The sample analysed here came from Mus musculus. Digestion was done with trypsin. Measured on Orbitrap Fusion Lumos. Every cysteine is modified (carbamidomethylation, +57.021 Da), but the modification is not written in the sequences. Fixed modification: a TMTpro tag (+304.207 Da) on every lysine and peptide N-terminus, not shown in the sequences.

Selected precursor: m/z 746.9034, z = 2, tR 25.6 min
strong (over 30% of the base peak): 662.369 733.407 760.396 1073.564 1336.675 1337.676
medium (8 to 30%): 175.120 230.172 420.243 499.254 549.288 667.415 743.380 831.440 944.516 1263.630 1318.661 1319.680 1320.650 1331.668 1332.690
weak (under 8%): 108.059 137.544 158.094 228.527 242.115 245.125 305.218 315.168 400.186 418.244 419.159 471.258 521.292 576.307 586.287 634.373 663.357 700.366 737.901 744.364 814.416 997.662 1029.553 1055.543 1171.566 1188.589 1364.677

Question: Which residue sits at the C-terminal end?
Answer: Arginine (R).

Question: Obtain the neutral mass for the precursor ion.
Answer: 1491.792 Da; that is (m/z − 1.00728) times 2.

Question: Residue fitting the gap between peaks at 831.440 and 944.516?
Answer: The step is 113.076; leucine or isoleucine (L/I) has residue mass 113.084 and matches it.

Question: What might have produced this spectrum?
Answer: DELAPSGTGVSR [very high, 99%]

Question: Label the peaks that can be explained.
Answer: y1-NH3 (158.094), y1 (175.120), internal-PSG (242.115), y2-NH3 (245.125), intact tag (305.218), internal-GTGV (315.168), internal-PSGTG (400.186), y4 (418.244), b1 (420.243), internal-PSGTGV (499.254), a2 (521.292), b2 (549.288), y6 (576.307), a3 (634.373), b3 (662.369), b4 (733.407), precursor-H2O^2 (737.901), y8-NH3 (743.380), y8 (760.396), y9-NH3 (814.416), y9 (831.440), y10 (944.516), y11-H2O (1055.543), y11 (1073.564), b11 (1318.661)

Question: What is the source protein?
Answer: Amyloid beta precursor like protein 1 (Aplp1, Q03157), residues 572 to 583.

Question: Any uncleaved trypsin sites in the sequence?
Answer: Zero missed sites.

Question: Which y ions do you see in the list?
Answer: y1, y4, y6, y8, y9, y10 and y11.

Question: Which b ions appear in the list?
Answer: b1, b2, b3, b4 and b11.